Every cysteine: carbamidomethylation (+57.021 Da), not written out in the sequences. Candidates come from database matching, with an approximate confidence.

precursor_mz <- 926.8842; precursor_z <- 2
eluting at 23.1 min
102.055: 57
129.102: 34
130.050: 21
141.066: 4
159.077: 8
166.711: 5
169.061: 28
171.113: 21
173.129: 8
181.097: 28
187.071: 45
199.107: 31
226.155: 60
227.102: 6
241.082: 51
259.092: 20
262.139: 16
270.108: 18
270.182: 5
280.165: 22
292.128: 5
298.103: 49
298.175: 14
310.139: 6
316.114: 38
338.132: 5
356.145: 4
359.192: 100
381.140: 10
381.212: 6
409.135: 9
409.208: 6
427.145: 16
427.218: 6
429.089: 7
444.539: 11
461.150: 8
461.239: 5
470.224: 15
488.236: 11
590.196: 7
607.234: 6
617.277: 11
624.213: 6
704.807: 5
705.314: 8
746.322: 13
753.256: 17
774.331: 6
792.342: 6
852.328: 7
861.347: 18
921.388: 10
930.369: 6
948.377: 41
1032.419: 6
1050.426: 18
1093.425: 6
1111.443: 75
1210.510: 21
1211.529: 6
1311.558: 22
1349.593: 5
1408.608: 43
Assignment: EGEEPTVYSDEEEPKD
Assignment confidence: 0.99
Alternatives: none
Monoisotopic mass: 1851.7534 Da
Error: +0.2 ppm
Share of listed intensity explained: 79%
Cleavages seen: 13 of 15
Species: Homo sapiens
Neutral mass: 1851.754 Da
Residues the ladder does not order: E1-G2, K15-D16
Peak assignments:
262.139  y(2)
359.192  y(3)
488.236  y(4)
617.277  y(5)
746.322  y(6)
861.347  y(7)
948.377  y(8)
1111.443  y(9)
1210.510  y(10)
1311.558  y(11)
1408.608  y(12)
704.807  y(12)²⁺
187.071  b(2)
316.114  b(3)
470.224  y(4)-H2O
930.369  y(8)-H2O
1093.425  y(9)-H2O
169.061  b(2)-H2O
298.103  b(3)-H2O
427.145  b(4)-H2O
102.055  a(1)
159.077  a(2)
171.113  internal PT-CO
181.097  internal PT-H2O
199.107  internal PT
226.155  internal PK
227.102  internal EP
241.082  internal EE-H2O
259.092  internal EE
280.165  internal PTV-H2O
298.175  internal PTV
338.132  internal EEP-H2O
356.145  internal EEP
427.218  internal EPTV
461.150  internal SDEE
461.239  internal PTVY
705.314  y(12)²⁺ M+1

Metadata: organism=Homo sapiens. The method of fragmentation was HCD.